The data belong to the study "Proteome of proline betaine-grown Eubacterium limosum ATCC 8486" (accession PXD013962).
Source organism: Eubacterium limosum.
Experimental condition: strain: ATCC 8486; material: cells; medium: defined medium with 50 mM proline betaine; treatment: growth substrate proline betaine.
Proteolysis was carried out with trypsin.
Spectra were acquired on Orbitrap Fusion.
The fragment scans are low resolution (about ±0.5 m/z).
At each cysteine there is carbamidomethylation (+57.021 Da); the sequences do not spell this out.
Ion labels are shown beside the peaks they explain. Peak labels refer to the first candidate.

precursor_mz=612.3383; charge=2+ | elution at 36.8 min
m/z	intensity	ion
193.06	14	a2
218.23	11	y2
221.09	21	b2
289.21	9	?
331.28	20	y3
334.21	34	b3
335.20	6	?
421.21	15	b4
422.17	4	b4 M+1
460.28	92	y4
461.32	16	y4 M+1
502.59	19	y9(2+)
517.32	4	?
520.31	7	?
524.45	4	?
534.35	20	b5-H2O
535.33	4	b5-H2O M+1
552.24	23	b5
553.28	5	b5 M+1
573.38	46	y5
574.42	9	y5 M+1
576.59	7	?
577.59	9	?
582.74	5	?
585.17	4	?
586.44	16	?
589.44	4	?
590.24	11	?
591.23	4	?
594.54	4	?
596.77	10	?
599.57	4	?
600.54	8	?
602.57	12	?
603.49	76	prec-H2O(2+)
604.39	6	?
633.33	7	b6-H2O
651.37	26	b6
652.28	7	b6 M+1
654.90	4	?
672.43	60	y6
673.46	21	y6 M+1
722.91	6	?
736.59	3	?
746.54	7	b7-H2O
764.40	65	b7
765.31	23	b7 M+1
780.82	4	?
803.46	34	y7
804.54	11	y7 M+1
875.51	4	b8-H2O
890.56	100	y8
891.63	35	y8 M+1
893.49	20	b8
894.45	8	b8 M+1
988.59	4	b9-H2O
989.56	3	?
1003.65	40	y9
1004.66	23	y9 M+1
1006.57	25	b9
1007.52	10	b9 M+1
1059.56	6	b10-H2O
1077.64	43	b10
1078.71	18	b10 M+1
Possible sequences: {"GYLSMVLELAK": "99%"}
Mods: none; Molecular formula: C56H94N12O16S; Monoisotopic mass: 1222.6631 Da; Precursor mass error: -0.9 ppm; Cleavages seen: 9 of 10